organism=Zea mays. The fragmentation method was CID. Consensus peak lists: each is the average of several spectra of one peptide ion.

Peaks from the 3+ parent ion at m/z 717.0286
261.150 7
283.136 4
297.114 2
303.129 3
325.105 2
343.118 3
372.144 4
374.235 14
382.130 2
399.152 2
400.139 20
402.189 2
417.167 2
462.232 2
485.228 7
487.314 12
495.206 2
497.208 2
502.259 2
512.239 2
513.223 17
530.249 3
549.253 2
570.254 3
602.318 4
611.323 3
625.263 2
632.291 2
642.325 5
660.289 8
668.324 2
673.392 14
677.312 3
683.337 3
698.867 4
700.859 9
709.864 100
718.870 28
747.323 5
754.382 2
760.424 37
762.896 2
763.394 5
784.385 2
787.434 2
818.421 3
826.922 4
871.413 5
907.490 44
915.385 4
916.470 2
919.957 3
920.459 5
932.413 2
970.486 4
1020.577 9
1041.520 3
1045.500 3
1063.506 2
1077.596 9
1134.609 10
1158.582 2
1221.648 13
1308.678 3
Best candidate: FYWQQILEAVSTIHEER
Match confidence: very likely, 90%
Not ruled out: nothing close
Elemental formula: C99H145N25O29
Monoisotopic mass: 2148.0640 Da
Explained intensity: 10%
Bond coverage: 11 of 16
Residues the ladder does not order: F1-Y2, L7-E8, H14-R17
Fragment matches: y7 871.413 | y15^2+ 13C 920.459 | y11^2+ 642.325 | y12^2+ 698.867 | y14^2+ 826.922 | a2 283.136 | y8 970.486 | y15^2+ 919.957 | y4 570.254 | y9 1041.520 | y5 683.337 | y6 784.385 | b4 625.263 | y13^2+ 762.896 | b3 497.208 | y13-NH3^2+ 754.382